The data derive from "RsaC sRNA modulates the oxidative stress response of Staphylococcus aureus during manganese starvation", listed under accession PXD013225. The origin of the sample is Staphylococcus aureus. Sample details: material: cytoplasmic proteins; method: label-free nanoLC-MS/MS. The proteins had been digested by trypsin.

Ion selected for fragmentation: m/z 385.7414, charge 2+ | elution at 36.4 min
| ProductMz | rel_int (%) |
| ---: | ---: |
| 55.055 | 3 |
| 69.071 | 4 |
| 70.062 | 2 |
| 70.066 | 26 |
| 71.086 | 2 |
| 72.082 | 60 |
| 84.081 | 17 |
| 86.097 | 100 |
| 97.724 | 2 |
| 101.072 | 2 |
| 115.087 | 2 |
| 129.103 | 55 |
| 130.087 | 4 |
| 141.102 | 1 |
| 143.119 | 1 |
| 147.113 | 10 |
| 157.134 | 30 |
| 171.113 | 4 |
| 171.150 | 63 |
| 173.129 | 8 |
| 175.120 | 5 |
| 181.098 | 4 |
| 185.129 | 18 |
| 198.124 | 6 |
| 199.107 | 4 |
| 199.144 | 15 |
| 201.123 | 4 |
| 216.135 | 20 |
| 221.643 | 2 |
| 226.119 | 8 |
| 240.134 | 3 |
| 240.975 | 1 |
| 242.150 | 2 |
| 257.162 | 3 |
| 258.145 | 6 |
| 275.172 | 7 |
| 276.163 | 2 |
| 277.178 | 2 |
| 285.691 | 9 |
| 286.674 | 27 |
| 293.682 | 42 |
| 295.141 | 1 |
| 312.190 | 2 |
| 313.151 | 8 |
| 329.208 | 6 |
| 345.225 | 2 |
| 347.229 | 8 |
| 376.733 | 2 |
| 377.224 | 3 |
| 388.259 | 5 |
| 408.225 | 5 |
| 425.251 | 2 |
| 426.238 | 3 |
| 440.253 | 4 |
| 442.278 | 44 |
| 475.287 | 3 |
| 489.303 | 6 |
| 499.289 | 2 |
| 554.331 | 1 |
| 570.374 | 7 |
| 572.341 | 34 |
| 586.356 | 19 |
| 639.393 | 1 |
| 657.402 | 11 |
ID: IAPTIQK [0.99]
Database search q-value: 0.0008
Organism: Staphylococcus aureus
Neutral mass: 769.468 Da
Residues the ladder does not order: I1-A2
Fragment annotation: [(86.10, "immonium L/I"), (129.10, "y1-H2O+"), (293.68, "y5++"), (157.13, "a2+"), (70.07, "immonium P"), (586.36, "y5+"), (185.13, "b2+"), (84.08, "immonium K-NH3"), (147.11, "y1+"), (275.17, "y2+"), (489.30, "y4+"), (258.15, "y2-NH3+"), (388.26, "y3+"), (130.09, "y1-NH3+"), (440.25, "int PTIQ"), (257.16, "y2-H2O+"), (101.07, "immonium Q"), (312.19, "int PTI")]
Probably co-isolated: ISKPGLR (2+, m/z 385.75): y1+ 175.12, b2+ 201.12, y3+ 345.23, y4+ 442.28, y5+ 570.37, y6+ 657.40